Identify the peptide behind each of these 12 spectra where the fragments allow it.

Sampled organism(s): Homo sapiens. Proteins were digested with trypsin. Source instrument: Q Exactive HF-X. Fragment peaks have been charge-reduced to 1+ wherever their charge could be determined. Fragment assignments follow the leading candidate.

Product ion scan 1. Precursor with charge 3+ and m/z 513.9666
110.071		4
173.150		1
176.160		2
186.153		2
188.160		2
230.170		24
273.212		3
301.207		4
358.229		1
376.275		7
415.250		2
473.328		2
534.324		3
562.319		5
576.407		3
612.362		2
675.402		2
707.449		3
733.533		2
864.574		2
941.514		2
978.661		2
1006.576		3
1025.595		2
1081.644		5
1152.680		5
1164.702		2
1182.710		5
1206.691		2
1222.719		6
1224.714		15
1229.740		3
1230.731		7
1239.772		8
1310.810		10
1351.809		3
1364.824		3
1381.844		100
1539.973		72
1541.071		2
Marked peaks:
| m/z | ion |
|---|---|
| 110.07 | imm H |
| 230.17 | tag ion |
Peptide: [+229.1629]-YEQVHILPVGR
Estimated probability: 60%
Close rivals: [+229.1629]-ASC[+57.0215]VC[+57.0215]K[+229.1629]K[+229.1629], probability 10%
Measured neutral mass: 1538.878 Da

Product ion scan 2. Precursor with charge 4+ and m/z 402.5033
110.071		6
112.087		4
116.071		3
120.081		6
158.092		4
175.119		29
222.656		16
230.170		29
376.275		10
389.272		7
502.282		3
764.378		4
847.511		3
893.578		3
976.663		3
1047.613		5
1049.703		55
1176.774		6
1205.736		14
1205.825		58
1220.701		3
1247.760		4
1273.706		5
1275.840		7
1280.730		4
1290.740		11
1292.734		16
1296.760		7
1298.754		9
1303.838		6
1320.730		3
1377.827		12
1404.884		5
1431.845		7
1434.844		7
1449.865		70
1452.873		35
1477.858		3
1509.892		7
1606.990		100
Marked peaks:
| m/z | ion |
|---|---|
| 175.12 | y_1 +R |
| 847.51 | b_3 +[+229.1629]-MK[+229.1629]E |
| 1303.84 | b_5 +K[+229.1629]V |
| 158.09 | y_1-17 |
| 1275.84 | a_5 |
| 1606.99 | precursor |
| 112.09 | imm R-17 |
| 230.17 | tag ion |
Peptide: [+229.1629]-MK[+229.1629]EK[+229.1629]VER
Estimated probability: 90%
Modified residues: a TMT 6/10/11-plex tag on the N-terminus, a TMT 6/10/11-plex tag on K2 and a TMT 6/10/11-plex tag on K4 | Explained intensity: 31% | Taxon: Homo sapiens | Measured neutral mass: 1605.984 Da

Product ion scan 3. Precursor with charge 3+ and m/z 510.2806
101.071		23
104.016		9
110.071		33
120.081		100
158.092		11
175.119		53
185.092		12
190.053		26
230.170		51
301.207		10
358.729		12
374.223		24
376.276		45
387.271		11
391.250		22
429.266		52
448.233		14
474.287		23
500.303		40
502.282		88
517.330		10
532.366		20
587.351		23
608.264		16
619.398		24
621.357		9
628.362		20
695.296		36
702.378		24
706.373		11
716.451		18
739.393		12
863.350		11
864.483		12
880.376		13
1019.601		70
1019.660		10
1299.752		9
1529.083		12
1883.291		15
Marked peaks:
| m/z | ion |
|---|---|
| 175.12 | y_1 +R |
| 387.27 | y_3 +LV |
| 587.35 | y_5 +AE |
| 702.38 | y_6 +D |
| 301.21 | b_1 +[+229.1629]-A |
| 429.27 | b_2 +Q |
| 500.30 | b_3 +A |
| 628.36 | b_4 +Q |
| 158.09 | y_1-17 |
| 101.07 | imm Q |
| 230.17 | tag ion |
Peptide: [+229.1629]-AQAQAQDAELVR
Estimated probability: 99%
Modified residues: a TMT 6/10/11-plex tag on the N-terminus | Explained intensity: 31% | Taxon: Homo sapiens | Measured neutral mass: 1527.820 Da

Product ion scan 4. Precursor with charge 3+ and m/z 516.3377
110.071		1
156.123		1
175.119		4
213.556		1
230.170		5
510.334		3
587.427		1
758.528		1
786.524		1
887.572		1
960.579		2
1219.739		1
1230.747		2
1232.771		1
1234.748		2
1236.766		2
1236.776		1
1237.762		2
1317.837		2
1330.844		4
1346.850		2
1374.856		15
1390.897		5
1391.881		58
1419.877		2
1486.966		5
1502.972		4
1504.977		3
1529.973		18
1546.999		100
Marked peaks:
| m/z | ion |
|---|---|
| 175.12 | y_1 +R |
| 960.58 | y_8 |
| 587.43 | b_1 +[+229.1629]-K[+229.1629] |
| 786.52 | b_4 +AGA |
| 887.57 | b_5 +T |
| 758.53 | a_4 |
| 510.33 | precursor-18(3+) |
| 1547.00 | precursor |
| 230.17 | tag ion |
Peptide: [+229.1629]-K[+229.1629]AGATAGK[+229.1629]R
Estimated probability: 90%
Modified residues: a TMT 6/10/11-plex tag on the N-terminus, a TMT 6/10/11-plex tag on K1 and a TMT 6/10/11-plex tag on K8 | Explained intensity: 47% | Taxon: Homo sapiens | Measured neutral mass: 1545.991 Da

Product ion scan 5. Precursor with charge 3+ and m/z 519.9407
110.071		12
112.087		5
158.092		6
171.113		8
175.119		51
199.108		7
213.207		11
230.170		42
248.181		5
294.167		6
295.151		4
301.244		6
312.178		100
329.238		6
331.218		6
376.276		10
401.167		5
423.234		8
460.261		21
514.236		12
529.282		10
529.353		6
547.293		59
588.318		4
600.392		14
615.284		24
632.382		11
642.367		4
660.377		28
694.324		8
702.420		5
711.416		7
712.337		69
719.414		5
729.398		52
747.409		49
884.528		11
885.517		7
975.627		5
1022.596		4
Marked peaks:
| m/z | ion |
|---|---|
| 175.12 | y_1 +R |
| 312.18 | y_2 +H |
| 514.24 | y_4 +SD |
| 615.28 | y_5 +T |
| 712.34 | y_6 +P |
| 331.22 | b_1 +[+229.1629]-T |
| 460.26 | b_2 +E |
| 547.29 | b_3 +S |
| 660.38 | b_4 +I |
| 747.41 | b_5 +S |
| 158.09 | y_1-17 |
| 294.17 | y_2-18 |
| 295.15 | y_2-17 |
| 694.32 | y_6-18 |
| 529.28 | b_3-18 |
| 642.37 | b_4-18 |
| 729.40 | b_5-18 |
| 632.38 | a_4 |
| 719.41 | a_5 |
| 171.11 | int(PT-28) |
| 199.11 | int(PT) |
| 401.17 | int(PTSD) |
| 110.07 | imm H |
| 112.09 | imm R-17 |
| 230.17 | tag ion |
Peptide: [+229.1629]-TESISVPTSDHR
Estimated probability: 99%
Modified residues: a TMT 6/10/11-plex tag on the N-terminus | Explained intensity: 85% | Taxon: Homo sapiens | Measured neutral mass: 1556.800 Da

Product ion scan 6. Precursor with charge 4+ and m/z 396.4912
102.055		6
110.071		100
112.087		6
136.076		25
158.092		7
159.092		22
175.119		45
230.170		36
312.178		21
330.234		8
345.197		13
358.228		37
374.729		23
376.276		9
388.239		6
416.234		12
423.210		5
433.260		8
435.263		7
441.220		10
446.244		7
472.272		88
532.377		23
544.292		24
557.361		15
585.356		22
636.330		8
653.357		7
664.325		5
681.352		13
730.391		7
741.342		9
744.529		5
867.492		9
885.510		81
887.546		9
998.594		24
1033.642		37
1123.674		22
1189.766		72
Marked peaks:
| m/z | ion |
|---|---|
| 175.12 | y_1 +R |
| 532.38 | y_2 +K[+229.1629] |
| 374.73 | y_4(2+) +SE |
| 885.51 | y_5 +H |
| 998.59 | y_6 +L |
| 358.23 | b_1 +[+229.1629]-Q |
| 472.27 | b_2 +N |
| 585.36 | b_3 +L |
| 158.09 | y_1-17 |
| 867.49 | y_5-18 |
| 330.23 | a_1 |
| 557.36 | a_3 |
| 102.06 | imm E |
| 110.07 | imm H |
| 112.09 | imm R-17 |
| 230.17 | tag ion |
Peptide: [+229.1629]-QNLLHSEK[+229.1629]R
Estimated probability: 99%
Modified residues: a TMT 6/10/11-plex tag on the N-terminus and a TMT 6/10/11-plex tag on K8 | Explained intensity: 59% | Taxon: Homo sapiens | Measured neutral mass: 1581.936 Da

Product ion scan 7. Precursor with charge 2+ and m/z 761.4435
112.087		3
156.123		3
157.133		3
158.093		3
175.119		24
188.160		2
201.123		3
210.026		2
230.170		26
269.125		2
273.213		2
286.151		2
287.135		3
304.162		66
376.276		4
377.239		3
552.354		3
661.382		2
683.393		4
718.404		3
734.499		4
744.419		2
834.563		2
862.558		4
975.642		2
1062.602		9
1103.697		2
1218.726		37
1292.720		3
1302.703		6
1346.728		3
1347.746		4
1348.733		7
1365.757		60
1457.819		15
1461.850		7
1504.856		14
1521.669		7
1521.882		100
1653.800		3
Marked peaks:
| m/z | ion |
|---|---|
| 175.12 | y_1 +R |
| 304.16 | y_2 +E |
| 377.24 | b_1 +[+229.1629]-F |
| 734.50 | b_2 +K[+229.1629] |
| 862.56 | b_3 +Q |
| 975.64 | b_4 +L |
| 1103.70 | b_5 +Q |
| 552.35 | b_5(2+) |
| 1218.73 | b_6 +D |
| 158.09 | y_1-17 |
| 286.15 | y_2-18 |
| 287.14 | y_2-17 |
| 834.56 | a_3 |
| 1521.88 | precursor |
| 112.09 | imm R-17 |
| 230.17 | tag ion |
Peptide: [+229.1629]-FK[+229.1629]QLQDER
Estimated probability: 99%
Modified residues: a TMT 6/10/11-plex tag on the N-terminus and a TMT 6/10/11-plex tag on K2 | Explained intensity: 63% | Taxon: Homo sapiens | Measured neutral mass: 1520.872 Da

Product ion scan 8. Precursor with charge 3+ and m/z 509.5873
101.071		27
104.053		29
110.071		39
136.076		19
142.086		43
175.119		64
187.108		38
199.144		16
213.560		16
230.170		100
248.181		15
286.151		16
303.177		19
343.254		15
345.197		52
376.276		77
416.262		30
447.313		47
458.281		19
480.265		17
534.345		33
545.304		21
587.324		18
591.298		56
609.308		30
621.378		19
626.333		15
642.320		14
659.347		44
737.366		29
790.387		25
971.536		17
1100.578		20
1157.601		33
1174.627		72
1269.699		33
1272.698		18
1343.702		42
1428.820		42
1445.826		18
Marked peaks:
| m/z | ion |
|---|---|
| 175.12 | y_1 +R |
| 303.18 | y_2 +Q |
| 416.26 | y_3 +L |
| 545.30 | y_4 +E |
| 659.35 | y_5 +N |
| 790.39 | y_6 +M |
| 345.20 | b_1 +[+229.1629]-D |
| 609.31 | b_3 +YT |
| 737.37 | b_4 +Q |
| 286.15 | y_2-17 |
| 642.32 | y_5-17 |
| 591.30 | b_3-18 |
| 480.27 | a_2 |
| 101.07 | imm Q |
| 104.05 | imm M |
| 136.08 | imm Y |
| 230.17 | tag ion |
Peptide: [+229.1629]-DYTQMNELQR
Estimated probability: 99%
Modified residues: a TMT 6/10/11-plex tag on the N-terminus | Explained intensity: 46% | Taxon: Homo sapiens | Measured neutral mass: 1525.740 Da

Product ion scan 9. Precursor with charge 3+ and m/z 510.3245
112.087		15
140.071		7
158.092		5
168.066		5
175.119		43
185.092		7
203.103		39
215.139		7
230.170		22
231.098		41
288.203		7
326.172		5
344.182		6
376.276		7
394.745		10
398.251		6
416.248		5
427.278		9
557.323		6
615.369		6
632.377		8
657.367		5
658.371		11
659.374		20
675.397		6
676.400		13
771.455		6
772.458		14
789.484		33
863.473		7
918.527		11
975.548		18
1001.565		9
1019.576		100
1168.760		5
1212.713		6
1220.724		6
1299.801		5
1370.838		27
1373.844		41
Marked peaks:
| m/z | ion |
|---|---|
| 376.28 | y_1 +K[+229.1629] |
| 1168.76 | y_7 |
| 659.37 | b_5 |
| 230.17 | tag ion |
Peptide: [+229.1629]-MGVAAHK[+229.1629]K[+229.1629]
Estimated probability: 75%
Close rivals: [+229.1629]-GK[+229.1629]PRRGMLR, probability 10%
Measured neutral mass: 1527.952 Da

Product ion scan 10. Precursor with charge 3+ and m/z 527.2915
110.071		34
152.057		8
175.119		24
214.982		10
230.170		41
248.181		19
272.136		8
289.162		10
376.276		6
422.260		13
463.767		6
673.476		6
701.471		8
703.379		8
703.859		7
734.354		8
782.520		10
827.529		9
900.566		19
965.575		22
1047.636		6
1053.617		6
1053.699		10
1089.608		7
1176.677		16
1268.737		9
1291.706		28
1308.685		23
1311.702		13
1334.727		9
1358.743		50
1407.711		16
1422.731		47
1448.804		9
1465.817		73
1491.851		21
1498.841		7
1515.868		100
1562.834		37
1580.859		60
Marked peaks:
| m/z | ion |
|---|---|
| 289.16 | y_2 +RN |
| 701.47 | b_2 +[+229.1629]-NK[+229.1629] |
| 900.57 | b_4 +AQ |
| 1047.64 | b_5 +F |
| 1176.68 | b_6 +E |
| 1291.71 | b_7 +D |
| 272.14 | y_2-17 |
| 673.48 | a_2 |
| 230.17 | tag ion |
Peptide: [+229.1629]-NK[+229.1629]AQFEDRN
Estimated probability: 90%
Modified residues: a TMT 6/10/11-plex tag on the N-terminus and a TMT 6/10/11-plex tag on K2 | Explained intensity: 18% | Taxon: Homo sapiens | Measured neutral mass: 1578.853 Da

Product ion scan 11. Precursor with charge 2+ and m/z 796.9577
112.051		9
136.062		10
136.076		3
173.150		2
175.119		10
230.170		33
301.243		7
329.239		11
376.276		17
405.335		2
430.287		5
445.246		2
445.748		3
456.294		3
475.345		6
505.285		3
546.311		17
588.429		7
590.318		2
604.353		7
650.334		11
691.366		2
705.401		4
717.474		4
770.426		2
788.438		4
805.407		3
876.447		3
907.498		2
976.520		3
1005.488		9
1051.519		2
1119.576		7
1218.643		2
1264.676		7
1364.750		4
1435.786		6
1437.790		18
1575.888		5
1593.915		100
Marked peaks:
| m/z | ion |
|---|---|
| 376.28 | y_1 +K[+229.1629] |
| 475.35 | y_2 +V |
| 588.43 | y_3 +L |
| 717.47 | y_4 +E |
| 1264.68 | y_9 |
| 329.24 | b_1 +[+229.1629]-V |
| 430.29 | b_2 +T |
| 590.32 | b_3 +C[+57.0215] |
| 691.37 | b_4 +T |
| 805.41 | b_5 +N |
| 876.45 | b_6 +A |
| 1005.49 | b_7 +E |
| 301.24 | a_1 |
| 788.44 | precursor-17(2+) |
| 230.17 | tag ion |
Peptide: [+229.1629]-VTC[+57.0215]TNAELVK[+229.1629]
Estimated probability: 99%
Modified residues: a TMT 6/10/11-plex tag on the N-terminus, carbamidomethylation on C3 and a TMT 6/10/11-plex tag on K10 | Explained intensity: 33% | Taxon: Homo sapiens | Measured neutral mass: 1591.901 Da

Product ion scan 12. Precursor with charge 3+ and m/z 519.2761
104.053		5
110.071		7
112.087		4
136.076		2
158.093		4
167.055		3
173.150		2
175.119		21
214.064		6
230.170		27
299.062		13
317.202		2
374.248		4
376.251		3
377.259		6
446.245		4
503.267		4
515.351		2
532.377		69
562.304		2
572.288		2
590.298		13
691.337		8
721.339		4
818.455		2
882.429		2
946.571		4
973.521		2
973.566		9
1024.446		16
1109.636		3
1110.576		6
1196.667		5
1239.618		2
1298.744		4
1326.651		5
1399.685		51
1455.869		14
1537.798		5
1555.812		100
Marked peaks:
| m/z | ion |
|---|---|
| 175.12 | y_1 +R |
| 532.38 | y_2 +K[+229.1629] |
| 1110.58 | y_8 |
| 1239.62 | y_9 +E |
| 317.20 | b_1 +[+229.1629]-S |
| 446.25 | b_2 +E |
| 503.27 | b_3 +G |
| 590.30 | b_4 +S |
| 721.34 | b_5 +M |
| 1024.45 | b_8 +STD |
| 158.09 | y_1-17 |
| 515.35 | y_2-17 |
| 818.46 | y_5-17 |
| 572.29 | b_4-18 |
| 562.30 | a_4 |
| 1555.81 | precursor |
| 104.05 | imm M |
| 112.09 | imm R-17 |
| 230.17 | tag ion |
Peptide: [+229.1629]-SEGSMSTDK[+229.1629]R
Estimated probability: 99%
Modified residues: a TMT 6/10/11-plex tag on the N-terminus and a TMT 6/10/11-plex tag on K9 | Explained intensity: 65% | Taxon: Homo sapiens | Measured neutral mass: 1554.806 Da